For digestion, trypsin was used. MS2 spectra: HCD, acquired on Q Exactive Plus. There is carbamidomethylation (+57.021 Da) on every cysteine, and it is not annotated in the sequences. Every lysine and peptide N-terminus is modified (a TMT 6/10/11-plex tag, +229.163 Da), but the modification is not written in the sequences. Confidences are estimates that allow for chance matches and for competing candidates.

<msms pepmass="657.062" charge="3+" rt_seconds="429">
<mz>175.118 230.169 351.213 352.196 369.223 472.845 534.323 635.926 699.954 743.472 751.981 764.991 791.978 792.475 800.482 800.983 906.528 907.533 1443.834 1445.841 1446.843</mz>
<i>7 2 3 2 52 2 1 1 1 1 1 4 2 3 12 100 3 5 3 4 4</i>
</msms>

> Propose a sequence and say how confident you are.
KKPTQQSDPPR - very strong

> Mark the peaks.
800.983 (b8^2); 369.223 (y3); 175.118 (y1); 351.213 (y3-H2O); 792.475 (b8-NH3^2); 472.845 (b2^2); 352.196 (y3-NH3); 791.978 (b8-H2O^2); 230.169 (whole tag); 699.954 (b6^2); 743.472 (b7^2); 635.926 (b5^2)

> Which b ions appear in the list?
b2, b5, b6, b7 and b8.

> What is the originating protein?
Methionine aminopeptidase 2 (CTHT_0063100, G0SEA9, Chaetomium thermophilum), residues 72 to 82.